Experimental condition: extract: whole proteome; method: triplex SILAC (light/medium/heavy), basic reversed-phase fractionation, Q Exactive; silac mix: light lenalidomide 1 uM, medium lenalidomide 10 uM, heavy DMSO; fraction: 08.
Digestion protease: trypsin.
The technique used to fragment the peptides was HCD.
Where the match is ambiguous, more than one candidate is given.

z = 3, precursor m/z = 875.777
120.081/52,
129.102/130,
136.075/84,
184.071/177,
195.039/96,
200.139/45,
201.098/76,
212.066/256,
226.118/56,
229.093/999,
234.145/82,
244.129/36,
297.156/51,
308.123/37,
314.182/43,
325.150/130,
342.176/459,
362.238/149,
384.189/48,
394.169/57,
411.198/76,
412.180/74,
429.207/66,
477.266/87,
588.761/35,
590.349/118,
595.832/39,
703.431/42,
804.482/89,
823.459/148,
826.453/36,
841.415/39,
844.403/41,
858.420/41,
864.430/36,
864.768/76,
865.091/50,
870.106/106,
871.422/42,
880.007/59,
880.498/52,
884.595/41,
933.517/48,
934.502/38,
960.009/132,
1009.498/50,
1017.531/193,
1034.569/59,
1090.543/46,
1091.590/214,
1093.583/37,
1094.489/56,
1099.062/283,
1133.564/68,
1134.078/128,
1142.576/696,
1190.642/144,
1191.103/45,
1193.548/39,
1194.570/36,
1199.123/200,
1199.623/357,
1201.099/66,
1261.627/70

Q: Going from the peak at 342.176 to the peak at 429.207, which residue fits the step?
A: The gap comes to 87.031. The residue that fits is serine (S), residue mass 87.032.

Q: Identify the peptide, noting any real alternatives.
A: NNLSYDC(cam)IGRLEVGTETIIDKSK
Confidence: 0.99
Other possibilities: -

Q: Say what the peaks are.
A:
- 129.102: y(1)-H2O
- 136.075: Y immonium
- 201.098: a(2)
- 212.066: b(2)-NH3
- 229.093: b(2)
- 234.145: y(2)
- 244.129: internal DK
- 314.182: a(3)
- 325.150: b(3)-NH3
- 342.176: b(3)
- 362.238: y(3)
- 411.198: b(4)-H2O
- 412.180: b(4)-NH3
- 429.207: b(4)
- 477.266: y(4)
- 588.761: b(10)-NH3++
- 590.349: y(5)
- 595.832: y(11)++
- 703.431: y(6)
- 804.482: y(7)
- 823.459: y(15)++
- 870.106: precursor-NH3+++
- 880.007: y(16)++
- 933.517: y(8)
- 960.009: y(17)++
- 1017.531: y(18)++
- 1034.569: y(9)
- 1090.543: y(19)-NH3++
- 1091.590: y(10)
- 1099.062: y(19)++
- 1133.564: y(20)-H2O++
- 1134.078: y(20)-NH3++
- 1142.576: y(20)++
- 1193.548: b(10)
- 1199.123: y(21)++
- 1199.623: y(21)++ iso1

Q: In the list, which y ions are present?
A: y2, y3, y4, y5, y6, y7, y8, y9, y10, y11, y15, y16, y17, y18, y19, y20 and y21.